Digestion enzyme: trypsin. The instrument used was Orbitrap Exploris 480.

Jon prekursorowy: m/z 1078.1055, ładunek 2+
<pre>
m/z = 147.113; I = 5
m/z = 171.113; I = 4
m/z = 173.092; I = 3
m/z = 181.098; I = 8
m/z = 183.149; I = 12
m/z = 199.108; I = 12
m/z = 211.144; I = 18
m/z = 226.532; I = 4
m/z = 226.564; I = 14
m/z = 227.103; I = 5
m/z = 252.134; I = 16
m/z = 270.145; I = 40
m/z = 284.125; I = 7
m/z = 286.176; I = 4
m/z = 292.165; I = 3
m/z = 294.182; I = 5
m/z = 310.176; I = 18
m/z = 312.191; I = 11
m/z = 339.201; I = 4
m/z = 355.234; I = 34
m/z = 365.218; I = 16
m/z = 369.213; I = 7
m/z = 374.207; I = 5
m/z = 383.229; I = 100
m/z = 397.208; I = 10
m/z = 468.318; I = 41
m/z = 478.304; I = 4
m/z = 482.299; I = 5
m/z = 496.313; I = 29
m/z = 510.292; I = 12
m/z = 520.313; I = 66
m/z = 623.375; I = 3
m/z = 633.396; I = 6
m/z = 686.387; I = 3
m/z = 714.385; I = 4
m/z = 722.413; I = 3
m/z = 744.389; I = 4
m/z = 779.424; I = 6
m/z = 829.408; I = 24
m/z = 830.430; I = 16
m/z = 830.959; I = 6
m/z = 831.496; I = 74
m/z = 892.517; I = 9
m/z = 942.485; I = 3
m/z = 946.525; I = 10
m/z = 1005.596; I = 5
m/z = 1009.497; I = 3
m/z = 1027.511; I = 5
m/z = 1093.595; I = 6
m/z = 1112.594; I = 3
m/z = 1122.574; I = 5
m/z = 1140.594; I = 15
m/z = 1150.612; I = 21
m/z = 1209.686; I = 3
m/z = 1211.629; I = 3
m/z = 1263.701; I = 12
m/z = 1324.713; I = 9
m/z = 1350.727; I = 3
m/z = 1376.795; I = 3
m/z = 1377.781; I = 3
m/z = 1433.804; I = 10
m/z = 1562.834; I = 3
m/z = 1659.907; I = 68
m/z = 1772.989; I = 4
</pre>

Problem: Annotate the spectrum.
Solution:
m/z 147.113: y1 +K
m/z 310.176: y2 +Y
m/z 520.313: y4 +PL
m/z 633.396: y5 +L
m/z 831.496: y7 +PT
m/z 946.525: y8 +D
m/z 1093.595: y9 +F
m/z 1150.612: y10 +G
m/z 1263.701: y11 +L
m/z 1376.795: y12 +L
m/z 1433.804: y13 +G
m/z 1562.834: y14 +E
m/z 1659.907: y15 +P
m/z 1772.989: y16 +L
m/z 211.144: b2 +IP
m/z 312.191: b3 +T
m/z 383.229: b4 +A
m/z 496.313: b5 +L
m/z 722.413: b7 +PE
m/z 779.424: b8 +G
m/z 892.517: b9 +L
m/z 1005.596: b10 +L
m/z 1209.686: b12 +GF
m/z 1324.713: b13 +D
m/z 292.165: y2-H2O
m/z 294.182: b3-H2O
m/z 365.218: b4-H2O
m/z 478.304: b5-H2O
m/z 183.149: a2
m/z 355.234: a4
m/z 468.318: a5
m/z 171.113: internal GL
m/z 173.092: internal TA
m/z 181.098: internal PT-H2O
m/z 199.108: internal PT
m/z 227.103: internal PE
m/z 252.134: internal PTA-H2O
m/z 270.145: internal PTA
m/z 284.125: internal PEG
m/z 286.176: internal TAL
m/z 374.207: internal PLY
m/z 397.208: internal LPEG
m/z 510.292: internal PEGLL

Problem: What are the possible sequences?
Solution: IPTALPEGLLGFDPTLPLYK - 99%

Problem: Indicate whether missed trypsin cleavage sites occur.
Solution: Zero.

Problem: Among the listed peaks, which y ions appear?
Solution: y1, y2, y4, y5, y7, y8, y9, y10, y11, y12, y13, y14, y15 and y16.